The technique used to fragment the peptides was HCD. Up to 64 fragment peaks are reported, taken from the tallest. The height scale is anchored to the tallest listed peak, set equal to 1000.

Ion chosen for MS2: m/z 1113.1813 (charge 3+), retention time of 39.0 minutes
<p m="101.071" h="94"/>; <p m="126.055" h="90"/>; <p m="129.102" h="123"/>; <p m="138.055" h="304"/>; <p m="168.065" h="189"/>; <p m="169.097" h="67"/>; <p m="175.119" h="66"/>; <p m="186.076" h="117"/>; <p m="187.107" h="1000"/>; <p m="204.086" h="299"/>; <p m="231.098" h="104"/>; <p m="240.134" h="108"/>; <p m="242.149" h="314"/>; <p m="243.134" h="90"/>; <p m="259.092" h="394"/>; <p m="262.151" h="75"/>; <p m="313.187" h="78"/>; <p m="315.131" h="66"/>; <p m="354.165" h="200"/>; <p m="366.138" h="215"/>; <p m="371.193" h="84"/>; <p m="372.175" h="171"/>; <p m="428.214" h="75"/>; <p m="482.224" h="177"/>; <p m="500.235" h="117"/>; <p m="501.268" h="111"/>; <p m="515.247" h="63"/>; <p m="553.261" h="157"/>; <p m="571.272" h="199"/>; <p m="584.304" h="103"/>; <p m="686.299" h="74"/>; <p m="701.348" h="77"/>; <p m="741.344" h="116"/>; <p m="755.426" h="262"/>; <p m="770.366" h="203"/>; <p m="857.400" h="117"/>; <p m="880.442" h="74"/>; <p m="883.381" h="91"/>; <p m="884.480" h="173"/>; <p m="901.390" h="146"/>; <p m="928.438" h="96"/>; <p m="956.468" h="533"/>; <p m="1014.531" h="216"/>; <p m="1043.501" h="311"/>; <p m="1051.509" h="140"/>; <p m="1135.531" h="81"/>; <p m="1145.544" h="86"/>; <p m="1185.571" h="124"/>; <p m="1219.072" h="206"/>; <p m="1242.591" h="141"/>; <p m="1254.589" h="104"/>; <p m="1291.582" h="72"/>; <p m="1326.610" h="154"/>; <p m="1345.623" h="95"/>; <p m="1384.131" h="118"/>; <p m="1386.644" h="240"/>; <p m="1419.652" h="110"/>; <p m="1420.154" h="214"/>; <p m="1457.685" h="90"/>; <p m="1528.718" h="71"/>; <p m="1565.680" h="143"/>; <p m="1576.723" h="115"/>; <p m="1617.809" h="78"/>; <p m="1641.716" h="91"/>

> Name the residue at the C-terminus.
Alanine (A).

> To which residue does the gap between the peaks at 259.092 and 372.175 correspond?
Gap of 113.083 observed, consistent with residue mass 113.084 for leucine or isoleucine (L/I).

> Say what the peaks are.
mz,ion
187.107,y2
501.268,y5
701.348,y7
956.468,y10
1043.501,y11
1185.571,y13
1242.591,y14
1386.644,y16
1457.685,y17
1528.718,y18
1219.072,y27 2+
1254.589,y28 2+
1326.610,y30 2+
1384.131,y31 2+
1419.652,y32 2+
259.092,b2
372.175,b3
500.235,b4
571.272,b5
686.299,b6
901.390,b9
1641.716,b16
169.097,y2-H2O
354.165,b3-H2O
482.224,b4-H2O
553.261,b5-H2O
883.381,b9-H2O
1345.623,b30-H2O 2+
231.098,a2
240.134,APA internal
242.149,LQ internal
243.134,EL internal
313.187,LQA internal
315.131,QAN(deam) internal
371.193,ELQ internal
428.214,LQAN(deam) internal
584.304,PSAAEK internal
101.071,Imm-Q
1420.154,y32 2+ isotope

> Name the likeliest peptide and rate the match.
EELQAN(deam)GSAPAADKEEPAAAGSGAASPSAAEKGEPA
Chance of being right: 0.99
Other possibilities: none

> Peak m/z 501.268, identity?
m/z 501.268, ion y5, the last 5 residues (KGEPA), charge 1+.